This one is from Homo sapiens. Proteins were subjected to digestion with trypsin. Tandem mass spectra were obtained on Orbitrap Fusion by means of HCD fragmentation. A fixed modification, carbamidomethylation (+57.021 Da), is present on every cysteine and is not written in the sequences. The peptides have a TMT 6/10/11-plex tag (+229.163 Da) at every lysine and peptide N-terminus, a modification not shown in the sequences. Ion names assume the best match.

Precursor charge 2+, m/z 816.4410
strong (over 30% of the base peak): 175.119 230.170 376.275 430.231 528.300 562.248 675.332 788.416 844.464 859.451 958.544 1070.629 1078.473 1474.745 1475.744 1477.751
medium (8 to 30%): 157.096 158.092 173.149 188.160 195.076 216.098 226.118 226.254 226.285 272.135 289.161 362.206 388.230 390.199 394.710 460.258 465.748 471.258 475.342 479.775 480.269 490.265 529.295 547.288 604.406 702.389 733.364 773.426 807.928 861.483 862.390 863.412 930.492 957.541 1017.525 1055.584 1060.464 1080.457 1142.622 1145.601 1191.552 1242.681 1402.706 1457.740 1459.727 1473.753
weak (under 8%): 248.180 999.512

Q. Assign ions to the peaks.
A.
mz,ion
175.119,y1
289.161,y2
388.230,y3
702.389,y6
773.426,y7
844.464,y8
957.541,y9
1070.629,y10
1242.681,y12
390.199,b1
562.248,b3
675.332,b4
788.416,b5
859.451,b6
930.492,b7
1017.525,b8
158.092,y1-NH3
272.135,y2-NH3
999.512,b8-H2O
362.206,a1
807.928,p-NH3(2+)
230.170,intact tag

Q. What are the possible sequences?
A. CGDLLAASQVVNR
Est. probability: 99%

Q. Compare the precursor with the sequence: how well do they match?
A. theoretical_mz=816.4405; error=+0.7 ppm.